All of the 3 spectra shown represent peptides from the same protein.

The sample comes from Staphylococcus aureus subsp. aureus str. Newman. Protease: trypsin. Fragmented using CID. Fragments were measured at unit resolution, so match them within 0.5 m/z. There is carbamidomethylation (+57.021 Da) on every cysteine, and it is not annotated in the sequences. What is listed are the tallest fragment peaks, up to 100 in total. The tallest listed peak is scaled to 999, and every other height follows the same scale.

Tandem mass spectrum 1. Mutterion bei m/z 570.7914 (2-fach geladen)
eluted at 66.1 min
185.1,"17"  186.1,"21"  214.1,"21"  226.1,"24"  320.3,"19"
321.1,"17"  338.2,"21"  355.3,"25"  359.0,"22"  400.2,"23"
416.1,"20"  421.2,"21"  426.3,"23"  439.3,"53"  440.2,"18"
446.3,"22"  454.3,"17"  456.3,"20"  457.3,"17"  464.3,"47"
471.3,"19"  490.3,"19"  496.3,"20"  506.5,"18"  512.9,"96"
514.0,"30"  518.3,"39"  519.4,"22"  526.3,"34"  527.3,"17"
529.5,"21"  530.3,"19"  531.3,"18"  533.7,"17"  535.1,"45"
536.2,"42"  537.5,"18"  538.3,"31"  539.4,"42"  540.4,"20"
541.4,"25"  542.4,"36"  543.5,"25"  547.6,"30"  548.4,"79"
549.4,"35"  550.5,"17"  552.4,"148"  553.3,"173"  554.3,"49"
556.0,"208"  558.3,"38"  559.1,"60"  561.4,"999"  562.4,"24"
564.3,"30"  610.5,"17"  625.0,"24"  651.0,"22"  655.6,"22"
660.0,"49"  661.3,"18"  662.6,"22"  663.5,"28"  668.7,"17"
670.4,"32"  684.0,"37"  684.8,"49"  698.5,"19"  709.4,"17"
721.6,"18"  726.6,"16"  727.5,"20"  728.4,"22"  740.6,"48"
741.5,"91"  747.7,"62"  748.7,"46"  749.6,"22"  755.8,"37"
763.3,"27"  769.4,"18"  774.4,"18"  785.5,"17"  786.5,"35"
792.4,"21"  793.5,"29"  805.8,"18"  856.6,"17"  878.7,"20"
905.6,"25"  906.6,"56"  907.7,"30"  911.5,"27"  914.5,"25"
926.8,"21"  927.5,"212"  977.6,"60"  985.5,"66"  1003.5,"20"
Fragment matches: 226.1 (y2 +AK[+8.0142]), 355.3 (y3 +E), 670.4 (y6 +SDI), 741.5 (y7 +A), 927.5 (y8 +W), 214.1 (b2 +NV), 400.2 (b3 +W), 558.3 (b5 +AS), 786.5 (b7 +DI), 541.4 (b5-NH3), 186.1 (a2), 561.4 (prec-H2O^2)
Suggested sequence: NVWASDIEAK[+8.0142]
Confidence in the match: confident

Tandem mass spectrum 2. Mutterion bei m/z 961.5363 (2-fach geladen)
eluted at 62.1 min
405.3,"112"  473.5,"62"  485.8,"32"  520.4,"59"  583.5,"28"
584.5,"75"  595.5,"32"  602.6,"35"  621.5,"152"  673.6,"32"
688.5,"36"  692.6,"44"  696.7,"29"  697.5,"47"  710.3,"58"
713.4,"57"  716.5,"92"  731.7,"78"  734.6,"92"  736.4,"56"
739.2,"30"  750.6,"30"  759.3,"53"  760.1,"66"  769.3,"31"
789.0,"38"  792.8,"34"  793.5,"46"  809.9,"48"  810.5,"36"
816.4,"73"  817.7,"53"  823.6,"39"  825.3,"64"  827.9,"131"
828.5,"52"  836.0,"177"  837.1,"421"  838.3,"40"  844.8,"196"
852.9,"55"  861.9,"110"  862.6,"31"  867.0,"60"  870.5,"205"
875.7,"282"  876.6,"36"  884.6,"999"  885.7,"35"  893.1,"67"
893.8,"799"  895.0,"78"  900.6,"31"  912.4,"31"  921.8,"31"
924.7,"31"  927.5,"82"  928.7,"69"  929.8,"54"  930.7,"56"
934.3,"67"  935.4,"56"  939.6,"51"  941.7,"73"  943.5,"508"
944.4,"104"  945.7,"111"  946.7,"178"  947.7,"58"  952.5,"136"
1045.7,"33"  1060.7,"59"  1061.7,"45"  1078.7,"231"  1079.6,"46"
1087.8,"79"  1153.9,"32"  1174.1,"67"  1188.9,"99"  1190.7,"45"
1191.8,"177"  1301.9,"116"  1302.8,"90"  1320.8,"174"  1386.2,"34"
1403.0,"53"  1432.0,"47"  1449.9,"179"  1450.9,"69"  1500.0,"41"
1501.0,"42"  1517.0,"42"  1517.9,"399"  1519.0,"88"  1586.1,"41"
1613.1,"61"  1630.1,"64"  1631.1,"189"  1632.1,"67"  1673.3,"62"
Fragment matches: 405.3 (y3 +LHK[+8.0142]), 520.4 (y4 +D), 621.5 (y5 +T), 734.6 (y6 +L), 1078.7 (y9 +DQT), 1191.8 (y10 +L), 1320.8 (y11 +E), 1449.9 (y12 +E), 1586.1 (y13 +K[+8.0142]), 793.5 (y13^2), 837.1 (y14^2 +S), 893.8 (y15^2 +I), 473.5 (b4), 602.6 (b5 +E), 731.7 (b6 +E), 844.8 (b7 +L), 1087.8 (b9 +DQ), 1188.9 (b10 +T), 1301.9 (b11 +L), 1403.0 (b12 +T), 1517.9 (b13 +D), 1631.1 (b14 +L), 945.7 (y8-H2O), 946.7 (y8-NH3), 1060.7 (y9-H2O), 584.5 (b5-H2O), 941.7 (b8-H2O), 1500.0 (b13-H2O), 1501.0 (b13-NH3), 1613.1 (b14-H2O), 716.5 (y6-H2O or y12-H2O^2), 884.6 (b15^2 or y15-H2O^2), 952.5 (prec-H2O^2), 947.7 (y8-NH3 M+1), 1079.6 (y9 M+1), 1450.9 (y12 M+1), 1519.0 (b13 M+1), 1632.1 (b14 M+1)
Suggested sequence: K[+8.0142]ISK[+8.0142]EELDQTLTDLHK[+8.0142]
Confidence in the match: confident

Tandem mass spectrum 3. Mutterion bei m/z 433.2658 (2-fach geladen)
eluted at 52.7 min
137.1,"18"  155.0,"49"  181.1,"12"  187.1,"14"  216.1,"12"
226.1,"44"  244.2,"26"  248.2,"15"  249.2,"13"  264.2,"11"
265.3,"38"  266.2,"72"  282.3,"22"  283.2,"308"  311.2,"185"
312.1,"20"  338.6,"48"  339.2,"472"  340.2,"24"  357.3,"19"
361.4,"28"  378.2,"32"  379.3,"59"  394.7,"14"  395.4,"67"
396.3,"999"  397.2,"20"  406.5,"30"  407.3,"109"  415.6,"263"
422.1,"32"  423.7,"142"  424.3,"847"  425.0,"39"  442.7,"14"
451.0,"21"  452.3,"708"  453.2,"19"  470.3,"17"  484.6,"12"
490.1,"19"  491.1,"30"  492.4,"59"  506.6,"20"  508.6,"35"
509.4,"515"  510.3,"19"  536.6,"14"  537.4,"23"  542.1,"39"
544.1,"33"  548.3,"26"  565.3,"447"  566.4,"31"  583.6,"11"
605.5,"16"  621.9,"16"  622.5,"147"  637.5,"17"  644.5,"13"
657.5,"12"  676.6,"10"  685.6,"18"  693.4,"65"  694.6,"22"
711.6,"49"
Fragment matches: 283.2 (y2 +QK[+8.0142]), 396.3 (y3 +L), 509.4 (y4 +L), 622.5 (y5 +L), 244.2 (b2 +EN), 711.6 (b6), 265.3 (y2-H2O), 266.2 (y2-NH3), 378.2 (y3-H2O), 379.3 (y3-NH3), 492.4 (y4-NH3), 226.1 (b2-H2O), 339.2 (b3-H2O), 452.3 (b4-H2O), 565.3 (b5-H2O), 424.3 (prec-H2O^2), 397.2 (y3 M+1), 453.2 (b4-H2O M+1), 510.3 (y4 M+1)
Suggested sequence: ENLLLQK[+8.0142]
Confidence in the match: confident

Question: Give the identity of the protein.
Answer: 5-methyltetrahydropteroyltriglutamate--homocysteine methyltransferase (metE, A6QE38).

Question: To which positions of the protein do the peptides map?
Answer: KISKEELDQTLTDLHK (31-46), ENLLLQK (47-53), NVWASDIEAK (290-299).

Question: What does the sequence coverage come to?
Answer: Of the 742 residues in the protein, the peptides cover 33, or 4%.